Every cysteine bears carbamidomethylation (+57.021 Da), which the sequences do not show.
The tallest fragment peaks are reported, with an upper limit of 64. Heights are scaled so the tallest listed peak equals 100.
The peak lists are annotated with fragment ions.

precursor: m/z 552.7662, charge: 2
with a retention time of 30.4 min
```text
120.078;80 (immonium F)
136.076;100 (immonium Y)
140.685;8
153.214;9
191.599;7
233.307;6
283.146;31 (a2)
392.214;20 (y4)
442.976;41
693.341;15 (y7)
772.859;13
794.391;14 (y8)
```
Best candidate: FYTSVDSGTK
Conf.: 90%
Other candidates: nothing close
Theoretical neutral mass: 1103.5135 Da; Mass error: +3.9 ppm; Share of listed intensity explained: 75%; Neutral mass: 1103.518 Da

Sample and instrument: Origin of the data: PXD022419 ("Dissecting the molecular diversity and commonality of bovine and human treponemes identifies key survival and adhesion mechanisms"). Digest: trypsin. The spectra were recorded on Q Exactive.